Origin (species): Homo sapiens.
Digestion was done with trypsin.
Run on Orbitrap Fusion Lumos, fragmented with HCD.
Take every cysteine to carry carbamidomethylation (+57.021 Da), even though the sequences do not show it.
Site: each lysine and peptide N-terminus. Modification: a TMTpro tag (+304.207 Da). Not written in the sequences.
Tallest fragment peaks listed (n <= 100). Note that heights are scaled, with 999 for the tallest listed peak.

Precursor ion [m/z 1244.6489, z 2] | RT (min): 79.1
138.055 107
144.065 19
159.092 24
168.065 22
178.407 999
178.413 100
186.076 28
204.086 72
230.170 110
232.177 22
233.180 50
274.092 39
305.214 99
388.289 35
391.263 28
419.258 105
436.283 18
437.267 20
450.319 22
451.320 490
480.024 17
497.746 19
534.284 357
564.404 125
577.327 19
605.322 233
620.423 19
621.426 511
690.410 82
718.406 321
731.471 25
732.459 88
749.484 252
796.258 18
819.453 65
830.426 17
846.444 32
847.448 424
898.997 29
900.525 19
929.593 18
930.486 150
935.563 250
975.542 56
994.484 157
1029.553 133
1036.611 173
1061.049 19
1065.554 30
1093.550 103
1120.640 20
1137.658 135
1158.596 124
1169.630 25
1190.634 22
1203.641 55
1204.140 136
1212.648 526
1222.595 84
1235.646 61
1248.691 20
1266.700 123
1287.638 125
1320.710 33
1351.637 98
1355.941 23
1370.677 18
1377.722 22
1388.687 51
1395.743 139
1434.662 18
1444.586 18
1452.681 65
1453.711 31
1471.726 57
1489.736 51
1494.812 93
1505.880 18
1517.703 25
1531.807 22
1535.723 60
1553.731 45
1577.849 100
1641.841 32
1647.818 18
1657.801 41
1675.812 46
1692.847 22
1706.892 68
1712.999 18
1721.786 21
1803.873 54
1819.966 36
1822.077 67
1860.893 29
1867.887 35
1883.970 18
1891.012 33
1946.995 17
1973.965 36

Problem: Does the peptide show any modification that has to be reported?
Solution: Yep: oxidation on M6.

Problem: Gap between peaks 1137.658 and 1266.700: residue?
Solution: The peaks are 129.042 apart, matching glutamate (E) with residue mass 129.043.

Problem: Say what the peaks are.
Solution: {"y1": 451.320, "y2": 564.404, "y3": 621.426, "y4": 749.484, "y5": 935.563, "y6": 1036.611, "y7": 1137.658, "y8": 1266.700, "y9": 1395.743, "y10": 1494.812, "y11": 1641.841, "y13": 1883.970, "b1": 419.258, "b2": 534.284, "b3": 605.322, "b4": 718.406, "b5": 847.448, "b6": 994.484, "b7": 1093.550, "b8": 1222.595, "b9": 1351.637, "b10": 1452.681, "b11": 1553.731, "y4-H2O": 731.471, "y4-NH3": 732.459, "y7-NH3": 1120.640, "y8-H2O": 1248.691, "y9-H2O": 1377.722, "y11-CH4SO": 1577.849, "y12-CH4SO": 1706.892, "y13-CH4SO": 1819.966, "y14-CH4SO": 1891.012, "b5-NH3": 830.426, "b6-CH4SO": 930.486, "b7-CH4SO": 1029.553, "b8-CH4SO": 1158.596, "b9-CH4SO": 1287.638, "b10-CH4SO": 1388.687, "b10-H2O": 1434.662, "b11-CH4SO": 1489.736, "b11-H2O": 1535.723, "b12-CH4SO": 1675.812, "b12-H2O": 1721.786, "b13-CH4SO": 1803.873, "b14-CH4SO": 1860.893, "b15-CH4SO": 1973.965, "a1": 391.263, "a3": 577.327, "a4": 690.410, "a5": 819.453, "a7": 1065.554, "precursor-CH4SO(2+)": 1212.648, "precursor-H2O(2+)": 1235.646, "immonium W": 159.092, "whole tag": 305.214}

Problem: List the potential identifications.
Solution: NDALEM[Oxidation]VEETTWQGLK (confident)

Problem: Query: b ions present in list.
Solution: b1, b2, b3, b4, b5, b6, b7, b8, b9, b10 and b11.

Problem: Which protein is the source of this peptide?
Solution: Very long-chain specific acyl-CoA dehydrogenase, mitochondrial (ACADVL, P49748), residues 122 to 137.